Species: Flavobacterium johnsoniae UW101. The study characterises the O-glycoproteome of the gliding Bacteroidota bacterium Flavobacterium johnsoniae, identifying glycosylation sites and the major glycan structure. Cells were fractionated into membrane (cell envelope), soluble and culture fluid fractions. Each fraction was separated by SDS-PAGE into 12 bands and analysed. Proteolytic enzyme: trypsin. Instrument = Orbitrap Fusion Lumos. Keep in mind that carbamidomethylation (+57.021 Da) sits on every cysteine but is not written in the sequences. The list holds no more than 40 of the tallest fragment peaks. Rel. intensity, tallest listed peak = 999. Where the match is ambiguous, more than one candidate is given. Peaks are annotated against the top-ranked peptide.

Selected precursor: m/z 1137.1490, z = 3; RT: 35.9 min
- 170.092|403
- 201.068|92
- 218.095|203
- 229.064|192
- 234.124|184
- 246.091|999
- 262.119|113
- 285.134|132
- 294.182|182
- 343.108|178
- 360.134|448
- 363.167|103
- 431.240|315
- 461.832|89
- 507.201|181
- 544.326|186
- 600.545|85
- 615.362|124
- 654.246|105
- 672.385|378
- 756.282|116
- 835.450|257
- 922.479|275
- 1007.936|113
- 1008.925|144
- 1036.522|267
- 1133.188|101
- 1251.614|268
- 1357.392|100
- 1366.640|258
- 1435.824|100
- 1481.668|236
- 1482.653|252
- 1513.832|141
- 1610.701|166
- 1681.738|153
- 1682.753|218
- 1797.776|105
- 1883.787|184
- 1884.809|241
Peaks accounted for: 294.182 is y2, 431.240 is y3, 544.326 is y4, 615.362 is y5, 672.385 is y6, 835.450 is y7, 922.479 is y8, 1036.522 is y9, 1251.614 is y11, 1366.640 is y12, 1481.668 is y13, 1610.701 is y14, 1681.738 is y15, 1007.936 is y18^2+, 246.091 is b2, 360.134 is b3, 507.201 is b4, 229.064 is b2-NH3, 343.108 is b3-NH3, 218.095 is a2, 234.124 is int(NF-CO), 262.119 is int(NF), 285.134 is int(HF), 363.167 is int(NFT), 1682.753 is y15 iso1
Sequence: NMNFTNANNSSTVMSDAEDDNTNSYGALHFK
Match probability: 99%
Chemical formula: C140H209N41O55S2
Theoretical neutral mass: 3408.4259 Da
Error: -0.2 ppm
Explained intensity: 73%
Cleavages seen: 17 of 30
Source protein: Conserved repeat domain protein (Fjoh_2687, A5FGF2)
Protein positions: 422-452
Observed mass: 3408.425 Da
Residues whose order the peaks leave open: N1-M2, T5-V13, M14-D16, N21-T22, F30-K31